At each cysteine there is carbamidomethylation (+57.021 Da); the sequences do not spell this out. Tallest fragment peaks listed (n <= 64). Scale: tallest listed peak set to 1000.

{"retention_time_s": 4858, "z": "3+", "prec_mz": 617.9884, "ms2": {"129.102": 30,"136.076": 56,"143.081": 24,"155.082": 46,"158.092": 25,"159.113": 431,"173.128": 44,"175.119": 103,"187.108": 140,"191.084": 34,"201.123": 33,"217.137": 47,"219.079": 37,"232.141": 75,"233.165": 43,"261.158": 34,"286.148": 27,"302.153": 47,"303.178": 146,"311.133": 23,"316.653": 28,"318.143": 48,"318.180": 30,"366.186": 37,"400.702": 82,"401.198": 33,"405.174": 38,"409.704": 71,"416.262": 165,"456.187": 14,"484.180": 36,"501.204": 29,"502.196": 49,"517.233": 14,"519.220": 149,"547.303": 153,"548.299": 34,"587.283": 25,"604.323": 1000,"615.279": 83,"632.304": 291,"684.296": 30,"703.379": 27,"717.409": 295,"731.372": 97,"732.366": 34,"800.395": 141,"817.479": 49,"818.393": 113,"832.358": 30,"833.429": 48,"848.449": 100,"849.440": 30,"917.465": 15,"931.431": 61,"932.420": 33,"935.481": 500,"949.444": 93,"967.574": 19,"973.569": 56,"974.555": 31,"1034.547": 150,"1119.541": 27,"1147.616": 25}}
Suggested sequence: SVPGYSNIVSMIGMLAGR (99%)
Mass error: +2.7 ppm
Bond coverage: 11 of 17
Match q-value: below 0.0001
Identified fragments: {"immonium Y": 136.076, "internal PG": 155.082, "y1-NH3": 158.092, "a2": 159.113, "y1": 175.119, "b2": 187.108, "internal SM-CO": 191.084, "internal SM": 219.079, "y2": 232.141, "y3-NH3": 286.148, "internal MIG": 302.153, "y3": 303.178, "internal PGY": 318.143, "internal PGYS": 405.174, "y4": 416.262, "internal PGYSN": 519.220, "y5": 547.303, "y5 iso1": 548.299, "y6": 604.323, "internal PGYSNI": 632.304, "y7": 717.409, "b8-H2O": 800.395, "y16(2+)": 833.429, "y8": 848.449, "y8 iso1": 849.440, "b9": 917.465, "y9": 935.481, "y10": 1034.547}

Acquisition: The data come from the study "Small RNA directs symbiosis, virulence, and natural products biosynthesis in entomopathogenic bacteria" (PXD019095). Taxonomy: Photorhabdus laumondii. The enzyme used for digestion was trypsin. The measurements were made on Q Exactive.